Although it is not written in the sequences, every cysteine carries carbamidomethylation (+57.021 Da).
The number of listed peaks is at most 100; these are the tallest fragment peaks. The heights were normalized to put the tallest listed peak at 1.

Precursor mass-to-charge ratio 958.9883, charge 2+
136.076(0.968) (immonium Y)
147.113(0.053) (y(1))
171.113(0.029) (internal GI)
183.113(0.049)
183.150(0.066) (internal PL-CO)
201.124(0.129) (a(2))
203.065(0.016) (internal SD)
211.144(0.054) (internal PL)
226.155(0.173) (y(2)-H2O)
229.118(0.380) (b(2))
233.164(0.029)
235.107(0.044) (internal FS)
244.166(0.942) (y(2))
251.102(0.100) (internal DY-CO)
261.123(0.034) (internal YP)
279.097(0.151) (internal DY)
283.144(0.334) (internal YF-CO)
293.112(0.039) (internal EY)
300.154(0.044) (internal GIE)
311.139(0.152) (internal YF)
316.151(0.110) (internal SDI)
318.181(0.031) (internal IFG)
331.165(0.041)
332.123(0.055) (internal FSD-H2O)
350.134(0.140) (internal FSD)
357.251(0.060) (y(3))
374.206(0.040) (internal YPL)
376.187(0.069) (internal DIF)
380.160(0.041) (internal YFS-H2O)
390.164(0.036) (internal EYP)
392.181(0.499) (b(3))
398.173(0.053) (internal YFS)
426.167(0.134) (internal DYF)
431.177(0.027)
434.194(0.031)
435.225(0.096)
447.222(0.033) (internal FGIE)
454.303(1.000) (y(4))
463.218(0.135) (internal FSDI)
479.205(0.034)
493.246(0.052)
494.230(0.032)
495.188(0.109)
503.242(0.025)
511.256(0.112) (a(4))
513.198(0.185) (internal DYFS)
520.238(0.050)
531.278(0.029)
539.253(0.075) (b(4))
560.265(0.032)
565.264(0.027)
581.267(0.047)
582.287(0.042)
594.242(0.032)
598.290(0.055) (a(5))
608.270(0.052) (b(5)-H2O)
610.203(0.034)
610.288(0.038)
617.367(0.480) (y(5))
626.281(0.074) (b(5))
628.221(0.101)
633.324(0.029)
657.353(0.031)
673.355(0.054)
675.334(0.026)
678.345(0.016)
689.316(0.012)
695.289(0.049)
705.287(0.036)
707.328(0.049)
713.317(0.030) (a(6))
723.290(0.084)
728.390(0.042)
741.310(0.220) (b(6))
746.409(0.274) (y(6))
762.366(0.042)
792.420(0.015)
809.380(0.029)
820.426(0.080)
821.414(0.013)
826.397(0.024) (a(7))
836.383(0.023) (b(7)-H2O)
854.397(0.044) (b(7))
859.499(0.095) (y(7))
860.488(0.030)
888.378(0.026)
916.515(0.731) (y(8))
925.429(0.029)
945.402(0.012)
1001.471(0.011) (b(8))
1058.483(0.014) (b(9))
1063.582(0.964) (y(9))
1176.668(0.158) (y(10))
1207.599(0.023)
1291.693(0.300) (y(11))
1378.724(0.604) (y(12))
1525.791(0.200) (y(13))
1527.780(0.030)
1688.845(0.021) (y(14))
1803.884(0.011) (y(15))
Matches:
1. IDYFSDIFGIEYPLPK, confident
Modified residues: none
Elemental formula: C94H133N17O26
Calculated mass: 1915.9608 Da
Matched intensity: 86%
Bonds covered: 15 of 15
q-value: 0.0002
Precursor neutral mass: 1915.962 Da
Peptide ends: one end was not made by the enzyme
Residues the ladder does not order: none

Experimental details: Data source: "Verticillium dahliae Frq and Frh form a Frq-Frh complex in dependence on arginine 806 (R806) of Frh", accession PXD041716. Organism of origin: Verticillium dahliae JR2. The study tests whether the clock proteins Frq and Frh of the plant pathogenic fungus Verticillium dahliae form a complex, and whether this depends on arginine 806 of Frh. GFP pull-downs from strains expressing Frh-GFP or Frh(R806H)-GFP were compared with a wild-type control carrying free GFP, in three biological replicates. Peptides were produced with trypsin as the protease. Run on Q Exactive HF. These are deconvoluted peaks, so an ion of higher charge, the precursor included, can appear at its 1+ m/z.